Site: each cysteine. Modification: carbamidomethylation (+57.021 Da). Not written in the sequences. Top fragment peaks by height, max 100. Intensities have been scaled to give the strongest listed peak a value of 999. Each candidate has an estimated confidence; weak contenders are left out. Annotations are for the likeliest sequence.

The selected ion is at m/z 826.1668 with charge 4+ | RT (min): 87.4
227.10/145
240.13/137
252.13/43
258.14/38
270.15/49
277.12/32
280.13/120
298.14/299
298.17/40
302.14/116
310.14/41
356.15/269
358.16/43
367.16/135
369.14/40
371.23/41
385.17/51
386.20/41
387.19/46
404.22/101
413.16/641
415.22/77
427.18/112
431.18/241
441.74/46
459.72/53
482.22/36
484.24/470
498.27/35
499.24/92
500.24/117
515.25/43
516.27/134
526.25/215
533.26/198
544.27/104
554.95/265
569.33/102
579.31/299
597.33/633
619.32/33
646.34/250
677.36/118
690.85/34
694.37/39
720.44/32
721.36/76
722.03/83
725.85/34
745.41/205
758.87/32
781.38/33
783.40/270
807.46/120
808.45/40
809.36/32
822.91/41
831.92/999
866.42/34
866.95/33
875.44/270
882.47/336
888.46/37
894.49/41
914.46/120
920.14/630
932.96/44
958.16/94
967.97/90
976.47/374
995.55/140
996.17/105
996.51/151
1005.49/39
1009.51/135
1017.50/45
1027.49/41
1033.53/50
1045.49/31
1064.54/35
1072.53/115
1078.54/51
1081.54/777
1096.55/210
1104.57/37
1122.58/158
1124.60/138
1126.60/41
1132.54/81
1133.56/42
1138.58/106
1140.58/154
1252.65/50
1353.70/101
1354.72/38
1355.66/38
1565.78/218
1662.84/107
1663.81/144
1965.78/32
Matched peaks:
404.22 → y3 +QEK
533.26 → y4 +E
646.34 → y5 +I
745.41 → y6 +V
882.47 → y7 +H
441.74 → y7²⁺
995.55 → y8 +I
1124.60 → y9 +E
1252.65 → y10 +Q
1353.70 → y11 +T
677.36 → y11²⁺
1565.78 → y13 +PD
783.40 → y13²⁺
1662.84 → y14 +P
831.92 → y14²⁺
554.95 → y14³⁺
875.44 → y15²⁺ +S
932.96 → y16²⁺ +D
976.47 → y17²⁺ +S
1081.54 → y19²⁺ +PI
721.36 → y19³⁺
920.14 → y24³⁺
996.17 → y26³⁺ +DL
431.18 → b4
544.27 → b5 +L
1027.49 → b9
1140.58 → b10 +L
619.32 → b11²⁺ +P
1009.51 → b27³⁺
258.14 → y2-H2O
386.20 → y3-H2O
387.19 → y3-NH3
515.25 → y4-H2O
822.91 → y14-H2O²⁺
866.42 → y15-H2O²⁺
967.97 → y17-NH3²⁺
1072.53 → y19-H2O²⁺
298.14 → b3-H2O
413.16 → b4-H2O
526.25 → b5-H2O
1122.58 → b10-H2O
516.27 → a5
227.10 → int PE
302.14 → int SVD
310.14 → int PPD
356.15 → int PEE
371.23 → int EKL
415.22 → int SVDL
484.24 → int PEEK
597.33 → int PEEKL
Best hit: ESVDLPEEKLPISDSPPDTQEIHVIEQEK 0.99
Precursor mass error: +4.0 ppm
Intensity explained: 74%
Protein's organism: Homo sapiens
Observed mass: 3300.638 Da
Residues the ladder does not order: E1-V3, P6-K9, P17-D18, E28-K29

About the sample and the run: The biological source of the sample is Homo sapiens. Protease for the digest: trypsin. Fragmentation = HCD.